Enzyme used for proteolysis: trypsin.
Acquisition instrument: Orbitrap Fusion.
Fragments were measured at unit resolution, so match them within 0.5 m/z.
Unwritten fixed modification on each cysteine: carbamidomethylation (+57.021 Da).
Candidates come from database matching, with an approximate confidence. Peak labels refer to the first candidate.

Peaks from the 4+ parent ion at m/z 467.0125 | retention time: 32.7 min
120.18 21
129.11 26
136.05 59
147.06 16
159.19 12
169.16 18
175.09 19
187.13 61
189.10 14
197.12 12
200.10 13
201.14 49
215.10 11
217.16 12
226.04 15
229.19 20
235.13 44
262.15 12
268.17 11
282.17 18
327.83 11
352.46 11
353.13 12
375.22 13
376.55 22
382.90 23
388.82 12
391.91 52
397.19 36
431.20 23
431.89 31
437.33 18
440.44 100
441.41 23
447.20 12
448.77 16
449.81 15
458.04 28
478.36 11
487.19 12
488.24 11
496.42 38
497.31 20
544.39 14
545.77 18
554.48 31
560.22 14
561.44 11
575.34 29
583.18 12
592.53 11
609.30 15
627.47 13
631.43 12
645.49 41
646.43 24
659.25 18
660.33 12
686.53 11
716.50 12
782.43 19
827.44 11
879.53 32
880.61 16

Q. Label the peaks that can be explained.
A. 147.06: y(1)+ +K, 544.39: y(4)+ +QIR, 645.49: y(5)+ +T, 782.43: y(6)+ +H, 391.91: y(6)++, 879.53: y(7)+ +P, 440.44: y(7)++, 554.48: y(9)++ +DI, 197.12: b(2)+ +VP, 268.17: b(3)+ +A, 496.42: b(5)+ +LD, 659.25: b(6)+ +Y, 437.33: b(8)++ +VD, 129.11: y(1)-H2O+, 627.47: y(5)-H2O+, 478.36: b(5)-H2O+, 169.16: a(2)+, 136.05: Imm-Y, 880.61: y(7)+ isotope

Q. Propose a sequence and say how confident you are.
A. VPALDYVDIPHTQIRK (confidence 0.99)

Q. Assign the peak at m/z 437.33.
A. The ion at m/z 437.33 is b(8)++, corresponding to the first 8 residues (VPALDYVD), charge 2+.

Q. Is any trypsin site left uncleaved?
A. The chain stayed uncut after R15, which makes 1.

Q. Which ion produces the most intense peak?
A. The m/z 440.44 peak is y(7)++, meaning the last 7 residues (PHTQIRK), charge 2+.

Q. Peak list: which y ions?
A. y1, y4, y5, y6, y7 and y9.